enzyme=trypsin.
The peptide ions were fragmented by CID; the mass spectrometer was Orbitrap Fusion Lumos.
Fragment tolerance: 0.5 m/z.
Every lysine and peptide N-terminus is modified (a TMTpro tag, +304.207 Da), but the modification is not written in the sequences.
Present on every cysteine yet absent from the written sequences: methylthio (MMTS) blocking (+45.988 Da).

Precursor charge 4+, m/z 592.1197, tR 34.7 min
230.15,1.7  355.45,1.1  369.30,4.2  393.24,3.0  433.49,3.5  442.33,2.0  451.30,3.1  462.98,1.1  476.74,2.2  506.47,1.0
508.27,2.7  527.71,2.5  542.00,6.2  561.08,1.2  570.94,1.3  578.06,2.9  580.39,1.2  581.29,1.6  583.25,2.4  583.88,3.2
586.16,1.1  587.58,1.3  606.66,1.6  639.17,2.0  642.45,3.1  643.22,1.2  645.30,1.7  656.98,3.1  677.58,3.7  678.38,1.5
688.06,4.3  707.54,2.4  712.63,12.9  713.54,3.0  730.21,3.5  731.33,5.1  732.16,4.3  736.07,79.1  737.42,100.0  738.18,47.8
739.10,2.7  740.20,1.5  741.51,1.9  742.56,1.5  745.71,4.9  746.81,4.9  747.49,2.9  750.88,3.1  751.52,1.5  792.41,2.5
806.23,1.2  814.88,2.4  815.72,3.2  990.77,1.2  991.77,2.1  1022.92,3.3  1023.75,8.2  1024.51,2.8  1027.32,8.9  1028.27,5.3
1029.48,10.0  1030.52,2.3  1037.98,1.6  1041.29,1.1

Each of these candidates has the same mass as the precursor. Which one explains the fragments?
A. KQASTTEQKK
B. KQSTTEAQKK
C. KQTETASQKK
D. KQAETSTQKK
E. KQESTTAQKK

B, KQSTTEAQKK. Matches among the b and y ions: 13 for A, 19 for B, 11 for C, 12 for D and 14 for E.

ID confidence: firm, 99%
Annotated peaks: b1²⁺ at 369.30; y1 at 451.30; y4²⁺ at 542.00; b5²⁺ at 578.06; b6²⁺ at 642.45; y6²⁺ at 656.98; y7²⁺ at 707.54; b1 at 737.42; y8²⁺ at 750.88; y9²⁺ at 814.88